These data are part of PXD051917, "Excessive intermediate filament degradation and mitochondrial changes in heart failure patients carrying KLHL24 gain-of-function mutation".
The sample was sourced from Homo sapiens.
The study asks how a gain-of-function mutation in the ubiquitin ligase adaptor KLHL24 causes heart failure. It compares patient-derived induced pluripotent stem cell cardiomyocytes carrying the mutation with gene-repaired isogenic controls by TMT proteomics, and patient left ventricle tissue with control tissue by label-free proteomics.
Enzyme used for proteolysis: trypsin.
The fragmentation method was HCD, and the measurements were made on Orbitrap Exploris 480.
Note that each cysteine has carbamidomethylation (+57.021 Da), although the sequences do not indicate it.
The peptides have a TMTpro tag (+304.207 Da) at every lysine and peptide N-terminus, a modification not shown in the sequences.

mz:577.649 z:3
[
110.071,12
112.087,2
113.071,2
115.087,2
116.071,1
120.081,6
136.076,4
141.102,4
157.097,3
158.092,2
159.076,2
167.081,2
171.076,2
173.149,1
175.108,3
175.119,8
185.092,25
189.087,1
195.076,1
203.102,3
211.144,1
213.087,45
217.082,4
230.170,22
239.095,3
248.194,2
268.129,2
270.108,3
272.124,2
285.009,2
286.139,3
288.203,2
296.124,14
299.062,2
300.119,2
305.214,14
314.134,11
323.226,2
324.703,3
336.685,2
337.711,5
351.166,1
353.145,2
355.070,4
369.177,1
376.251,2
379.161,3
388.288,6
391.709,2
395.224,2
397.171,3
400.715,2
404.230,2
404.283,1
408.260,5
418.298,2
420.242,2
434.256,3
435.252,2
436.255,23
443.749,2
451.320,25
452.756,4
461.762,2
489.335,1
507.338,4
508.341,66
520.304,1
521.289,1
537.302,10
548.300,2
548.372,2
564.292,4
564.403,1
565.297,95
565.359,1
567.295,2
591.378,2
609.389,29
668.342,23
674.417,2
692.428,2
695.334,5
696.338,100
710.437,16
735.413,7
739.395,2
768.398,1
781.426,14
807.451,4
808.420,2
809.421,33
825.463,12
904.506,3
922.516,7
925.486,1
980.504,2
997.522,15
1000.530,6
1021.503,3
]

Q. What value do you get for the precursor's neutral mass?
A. Neutral mass = 3 × (m/z − 1.00728) = 1729.925 Da.

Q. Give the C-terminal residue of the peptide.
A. It is lysine (K).

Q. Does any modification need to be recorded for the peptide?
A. The answer is no.

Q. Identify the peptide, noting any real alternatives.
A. MEMLPDTTGK, 0.99

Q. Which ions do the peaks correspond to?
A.
- 159.076: internal TG
- 175.108: internal TT-CO
- 185.092: internal PD-CO
- 189.087: internal DT-CO
- 203.102: internal TT
- 211.144: internal LP
- 213.087: internal PD
- 217.082: internal DT
- 296.124: internal PDT-H2O
- 305.214: intact tag
- 314.134: internal PDT
- 404.230: y5-H2O++
- 408.260: a1
- 436.255: b1
- 451.320: y1
- 452.756: y6-H2O++
- 461.762: y6++
- 508.341: y2
- 537.302: a2
- 565.297: b2
- 591.378: y3-H2O
- 609.389: y3
- 668.342: a3
- 692.428: y4-H2O
- 696.338: b3
- 710.437: y4
- 781.426: a4
- 807.451: y5-H2O
- 809.421: b4
- 825.463: y5
- 904.506: y6-H2O
- 922.516: y6
- 1021.503: b6

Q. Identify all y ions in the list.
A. y1, y2, y3, y4, y5 and y6.